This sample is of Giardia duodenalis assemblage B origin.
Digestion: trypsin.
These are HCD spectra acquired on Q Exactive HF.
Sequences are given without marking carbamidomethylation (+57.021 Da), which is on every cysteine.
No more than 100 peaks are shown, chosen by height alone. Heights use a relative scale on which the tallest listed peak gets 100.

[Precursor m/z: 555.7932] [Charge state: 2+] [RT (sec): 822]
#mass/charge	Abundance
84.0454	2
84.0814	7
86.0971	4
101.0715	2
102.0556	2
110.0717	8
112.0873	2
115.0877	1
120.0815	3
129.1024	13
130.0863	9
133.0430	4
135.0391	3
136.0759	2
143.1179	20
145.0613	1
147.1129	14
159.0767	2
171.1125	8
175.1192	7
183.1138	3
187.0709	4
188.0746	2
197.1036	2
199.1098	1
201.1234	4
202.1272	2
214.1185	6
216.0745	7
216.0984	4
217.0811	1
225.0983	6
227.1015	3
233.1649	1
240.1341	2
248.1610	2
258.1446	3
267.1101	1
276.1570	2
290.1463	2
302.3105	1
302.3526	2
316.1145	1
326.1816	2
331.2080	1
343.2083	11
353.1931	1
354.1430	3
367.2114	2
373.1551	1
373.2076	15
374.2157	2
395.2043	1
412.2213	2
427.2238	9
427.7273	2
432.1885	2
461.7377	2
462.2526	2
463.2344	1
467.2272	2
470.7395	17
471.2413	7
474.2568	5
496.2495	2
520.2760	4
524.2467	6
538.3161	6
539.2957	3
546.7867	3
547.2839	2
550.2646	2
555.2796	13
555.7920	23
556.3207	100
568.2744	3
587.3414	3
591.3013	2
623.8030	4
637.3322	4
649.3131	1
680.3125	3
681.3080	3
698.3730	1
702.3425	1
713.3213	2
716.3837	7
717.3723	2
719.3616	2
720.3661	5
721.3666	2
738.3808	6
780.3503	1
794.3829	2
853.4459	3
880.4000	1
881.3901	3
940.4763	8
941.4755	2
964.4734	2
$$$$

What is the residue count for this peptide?
10 amino acid residues.

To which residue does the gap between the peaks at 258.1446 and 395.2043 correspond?
The difference is 137.0597, which corresponds to histidine (H), residue mass 137.0589.

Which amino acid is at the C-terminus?
Lysine, i.e. K.

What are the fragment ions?
immonium E-18 84.0454, immonium K-17 84.0814, immonium L/I 86.0971, immonium E 102.0556, immonium H 110.0717, y1-18 129.1024, y1-17 130.0863, a2 143.1179, y1 147.1129, b2 171.1125, SH-28 internal 197.1036, TP internal 199.1098, SH internal 225.0983, PE internal 227.1015, b3-18 240.1341, b3 258.1446, HE internal 267.1101, y2 276.1570, SHE internal 354.1430, a4 367.2114, y3 373.2076, b4 395.2043, y7^2 427.2238, y7^2+i 427.7273, y8-18^2 461.7377, SHEI internal 467.2272, y8^2 470.7395, y8^2+i 471.2413, y4 474.2568, a5 496.2495, y9^2 520.2760, b5 524.2467, p-18^2 546.7867, p-18^2+i 547.2839, p^2 555.7920, y5 587.3414, b6 637.3322, y6-18 698.3730, y6 716.3837, b7-18 720.3661, b7-18+i 721.3666, b7 738.3808, y7 853.4459, y8 940.4763, y8+i 941.4755, b9 964.4734

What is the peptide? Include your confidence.
AVSHEITPEK [very high]